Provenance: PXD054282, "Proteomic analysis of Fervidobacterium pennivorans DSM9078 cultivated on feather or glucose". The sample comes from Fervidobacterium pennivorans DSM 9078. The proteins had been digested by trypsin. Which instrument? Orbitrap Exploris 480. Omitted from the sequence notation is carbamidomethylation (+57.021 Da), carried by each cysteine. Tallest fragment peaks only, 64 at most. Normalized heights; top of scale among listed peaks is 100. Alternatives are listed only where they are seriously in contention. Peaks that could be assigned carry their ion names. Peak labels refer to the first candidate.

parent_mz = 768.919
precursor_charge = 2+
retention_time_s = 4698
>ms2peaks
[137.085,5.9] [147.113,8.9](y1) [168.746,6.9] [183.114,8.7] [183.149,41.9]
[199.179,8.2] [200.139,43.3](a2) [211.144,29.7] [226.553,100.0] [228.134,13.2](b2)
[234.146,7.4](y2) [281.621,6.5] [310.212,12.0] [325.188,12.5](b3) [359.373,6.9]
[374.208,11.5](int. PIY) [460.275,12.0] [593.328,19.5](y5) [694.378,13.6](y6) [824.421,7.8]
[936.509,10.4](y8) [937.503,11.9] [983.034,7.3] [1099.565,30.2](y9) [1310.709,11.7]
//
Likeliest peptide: NLPIYLETPYVSK
Assignment confidence: 0.99
Chemical formula: C73H113N15O21
Explained intensity: 38%
Backbone bonds with an ion: 8 of 12
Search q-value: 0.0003
Source protein: Pyrrolo-quinoline quinone repeat domain-containing protein (Ferpe_0867, H9UBT8)
Location: 478-490
Protein's organism: Fervidobacterium pennivorans
Precursor neutral mass: 1535.823 Da
Order not shown by the fragments: N1-L2, L6-E7, P9-V11